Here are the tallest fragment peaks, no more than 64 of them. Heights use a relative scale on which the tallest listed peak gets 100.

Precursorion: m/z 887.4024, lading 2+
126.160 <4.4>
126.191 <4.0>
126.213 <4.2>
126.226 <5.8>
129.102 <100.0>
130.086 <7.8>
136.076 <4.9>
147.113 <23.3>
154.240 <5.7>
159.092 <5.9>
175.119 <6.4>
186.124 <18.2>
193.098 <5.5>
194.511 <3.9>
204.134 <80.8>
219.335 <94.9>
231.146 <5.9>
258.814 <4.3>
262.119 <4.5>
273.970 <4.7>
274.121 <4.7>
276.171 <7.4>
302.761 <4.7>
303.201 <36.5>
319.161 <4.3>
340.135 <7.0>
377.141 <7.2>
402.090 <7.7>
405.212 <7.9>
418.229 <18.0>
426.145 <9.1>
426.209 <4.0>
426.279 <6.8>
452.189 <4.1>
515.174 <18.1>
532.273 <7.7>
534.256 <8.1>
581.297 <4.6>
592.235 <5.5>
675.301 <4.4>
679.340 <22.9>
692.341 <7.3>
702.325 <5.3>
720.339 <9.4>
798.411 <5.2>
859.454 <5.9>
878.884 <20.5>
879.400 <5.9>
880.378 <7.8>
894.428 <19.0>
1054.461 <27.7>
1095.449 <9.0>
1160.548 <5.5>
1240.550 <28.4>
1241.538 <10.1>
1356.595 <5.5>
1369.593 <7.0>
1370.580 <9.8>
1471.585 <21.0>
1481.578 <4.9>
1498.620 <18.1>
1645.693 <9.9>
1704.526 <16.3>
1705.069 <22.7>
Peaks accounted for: 147.113: y1 | 204.134: y2 | 303.201: y3 | 418.229: y4 | 532.273: y5 | 679.340: y6 | 894.428: y8 | 1054.461: y9 | 1240.550: y10 | 1369.593: y11 | 1498.620: y12 | 1645.693: y13 | 276.171: b2 | 405.212: b3 | 534.256: b4 | 720.339: b5 | 880.378: b6 | 1095.449: b8 | 1471.585: b11 | 129.102: y1-H2O | 130.086: y1-NH3 | 186.124: y2-H2O | 1481.578: y12-NH3 | 702.325: b5-H2O | 692.341: a5 | 878.884: parent-NH3 2+ | 262.119: int(FN) | 592.235: int(FEEW) | 159.092: imm. W
Top candidate: KFEEWC[+57.0215]SQFNDVGK
Confidence: confident
Mods: carbamidomethylation on C6 | Molecular formula: C79H112N20O25S | Mass error: +4.2 ppm | Matched intensity: 63% | Bonds covered: 12 of 13 | Neutral mass: 1772.790 Da

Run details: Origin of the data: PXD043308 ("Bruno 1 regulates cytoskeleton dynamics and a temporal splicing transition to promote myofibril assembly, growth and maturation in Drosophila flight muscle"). In terms of species, the sample is from Drosophila melanogaster. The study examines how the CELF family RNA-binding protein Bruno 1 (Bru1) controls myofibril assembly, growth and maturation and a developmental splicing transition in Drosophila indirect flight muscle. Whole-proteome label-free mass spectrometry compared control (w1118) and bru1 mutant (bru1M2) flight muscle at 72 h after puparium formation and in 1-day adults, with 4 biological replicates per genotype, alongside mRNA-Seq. The sample: material: flight muscle. The peptides result from digestion with trypsin. Data were collected with HCD fragmentation on Q Exactive HF.